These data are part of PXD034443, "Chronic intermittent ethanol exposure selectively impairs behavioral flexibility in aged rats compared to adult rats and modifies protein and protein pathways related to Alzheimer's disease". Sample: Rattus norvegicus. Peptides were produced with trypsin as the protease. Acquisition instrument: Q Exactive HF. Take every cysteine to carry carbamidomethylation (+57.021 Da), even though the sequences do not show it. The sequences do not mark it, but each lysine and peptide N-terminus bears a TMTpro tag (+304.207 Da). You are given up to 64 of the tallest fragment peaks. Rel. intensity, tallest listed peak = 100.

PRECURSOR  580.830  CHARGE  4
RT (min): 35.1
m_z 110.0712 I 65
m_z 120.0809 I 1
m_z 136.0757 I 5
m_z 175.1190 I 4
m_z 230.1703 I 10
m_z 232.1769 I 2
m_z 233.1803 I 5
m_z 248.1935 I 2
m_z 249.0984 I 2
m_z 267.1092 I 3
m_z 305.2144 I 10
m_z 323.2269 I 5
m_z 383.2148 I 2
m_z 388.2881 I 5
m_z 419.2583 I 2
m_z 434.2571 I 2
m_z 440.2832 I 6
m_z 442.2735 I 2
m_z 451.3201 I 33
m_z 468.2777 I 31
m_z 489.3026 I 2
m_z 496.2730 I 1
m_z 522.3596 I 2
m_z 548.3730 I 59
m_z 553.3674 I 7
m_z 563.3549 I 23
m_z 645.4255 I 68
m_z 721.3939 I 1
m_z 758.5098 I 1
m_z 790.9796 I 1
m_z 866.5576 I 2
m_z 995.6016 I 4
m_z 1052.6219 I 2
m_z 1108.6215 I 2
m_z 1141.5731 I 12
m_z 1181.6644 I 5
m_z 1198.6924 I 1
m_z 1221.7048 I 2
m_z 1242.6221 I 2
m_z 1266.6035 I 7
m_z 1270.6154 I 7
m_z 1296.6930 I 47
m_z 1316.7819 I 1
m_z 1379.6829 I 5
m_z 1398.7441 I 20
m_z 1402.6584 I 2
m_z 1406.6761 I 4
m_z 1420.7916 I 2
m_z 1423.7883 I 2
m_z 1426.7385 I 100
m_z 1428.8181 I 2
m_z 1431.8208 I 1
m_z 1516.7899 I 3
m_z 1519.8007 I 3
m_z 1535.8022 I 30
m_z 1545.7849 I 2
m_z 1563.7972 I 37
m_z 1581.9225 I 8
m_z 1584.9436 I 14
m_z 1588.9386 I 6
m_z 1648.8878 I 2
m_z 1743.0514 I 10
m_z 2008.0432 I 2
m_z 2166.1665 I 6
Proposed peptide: EKEGEDEHLPPK
Reliability: 0.99
Other candidates: nothing close
Mods: only the fixed ones | Elemental formula: C84[13C]21H169N19[15N]6O32 | Calculated mass: 2319.2892 Da | Backbone bonds with an ion: 10 of 11 | Observed mass: 2319.291 Da
Fragment ions: 451.3201 [y1+] | 548.3730 [y2+] | 645.4255 [y3+] | 758.5098 [y4+] | 434.2571 [b1+] | 866.5576 [b2+] | 995.6016 [b3+] | 1052.6219 [b4+] | 1181.6644 [b5+] | 1296.6930 [b6+] | 489.3026 [b3-H2O++] | 249.0984 [int EH-H2O] | 267.1092 [int EH] | 110.0712 [imm. H] | 305.2144 [whole tag]